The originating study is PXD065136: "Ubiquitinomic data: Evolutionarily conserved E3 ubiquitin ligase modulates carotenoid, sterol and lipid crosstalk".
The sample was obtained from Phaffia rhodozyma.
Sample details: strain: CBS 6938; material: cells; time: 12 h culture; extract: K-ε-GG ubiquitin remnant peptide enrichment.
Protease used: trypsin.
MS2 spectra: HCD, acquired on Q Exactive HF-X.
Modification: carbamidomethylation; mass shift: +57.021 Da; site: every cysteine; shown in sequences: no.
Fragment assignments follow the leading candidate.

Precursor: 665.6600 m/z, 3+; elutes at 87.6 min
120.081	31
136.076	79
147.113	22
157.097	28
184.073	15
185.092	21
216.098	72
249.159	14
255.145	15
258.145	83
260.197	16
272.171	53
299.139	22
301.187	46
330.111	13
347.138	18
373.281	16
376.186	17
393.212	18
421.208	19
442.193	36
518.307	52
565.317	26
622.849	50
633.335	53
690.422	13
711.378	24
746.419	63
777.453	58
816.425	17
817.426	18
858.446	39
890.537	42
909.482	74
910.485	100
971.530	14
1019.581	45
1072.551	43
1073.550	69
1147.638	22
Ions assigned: y1 +K at 147.113, y3 +PG at 301.187, y7 at 711.378, y8 +F at 858.446, y9 +L at 971.530, b2 +TN at 216.098, b3 +M at 347.138, b3-NH3 at 330.111, int. FSSV at 421.208, immonium F at 120.081, immonium Y at 136.076
Interpretation: TNMVDYAQTLFSSVHPGK 0.90
Modified residues: none
Chemical formula: C88H135N23O28S
Precursor error: +0.7 ppm
Intensity explained: 26%
Bond coverage: 7 of 17
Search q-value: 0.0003
From protein: Eukaryotic translation initiation factor 3 subunit E (INT6, A0A0F7SUJ9)
Position in protein: 50-67
Species: Phaffia rhodozyma
Measured neutral mass: 1993.958 Da
Stretches of unproven order: T1-N2, V4-T9, S12-H15, P16-G17